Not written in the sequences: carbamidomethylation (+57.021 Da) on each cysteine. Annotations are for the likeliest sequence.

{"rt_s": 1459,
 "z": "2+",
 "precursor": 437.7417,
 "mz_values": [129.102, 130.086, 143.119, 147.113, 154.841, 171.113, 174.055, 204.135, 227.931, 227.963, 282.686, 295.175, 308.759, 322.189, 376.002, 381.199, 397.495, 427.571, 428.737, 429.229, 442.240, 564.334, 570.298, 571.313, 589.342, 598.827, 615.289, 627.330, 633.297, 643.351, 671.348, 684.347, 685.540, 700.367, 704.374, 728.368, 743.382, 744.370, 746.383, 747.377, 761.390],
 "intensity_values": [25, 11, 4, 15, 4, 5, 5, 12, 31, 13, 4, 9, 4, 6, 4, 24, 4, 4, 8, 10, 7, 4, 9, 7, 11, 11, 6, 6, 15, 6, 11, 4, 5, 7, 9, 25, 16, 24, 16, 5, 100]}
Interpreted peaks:
ion	m/z
y1	147.113
y2	204.135
y5	589.342
y5(2+)	295.175
y6	704.374
y7	761.390
y7(2+)	381.199
b2	171.113
b4	442.240
b5	570.298
b6	671.348
b7	728.368
y1-18	129.102
y1-17	130.086
y7-18	743.382
y7-17	744.370
a2	143.119
a6	643.351
parent-18(2+)	428.737
parent-17(2+)	429.229
Proposed peptide: IGDRQTGK
How sure: 99%
Modifications: none
Precursor mass error: +2.3 ppm
Explained intensity: 67%
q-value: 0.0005
Peptide ends: one end was not made by the enzyme
Stretches of unproven order: none

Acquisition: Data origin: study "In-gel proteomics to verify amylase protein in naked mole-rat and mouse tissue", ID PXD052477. Species listed for the study: Mus musculus and Heterocephalus glaber. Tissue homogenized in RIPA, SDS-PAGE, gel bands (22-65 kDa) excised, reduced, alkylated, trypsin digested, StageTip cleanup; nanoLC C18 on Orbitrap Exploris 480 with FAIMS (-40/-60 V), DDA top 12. The sample: extract: in-gel tryptic digest. Digestion enzyme: trypsin. Instrument: Orbitrap Exploris 480; fragmentation: HCD.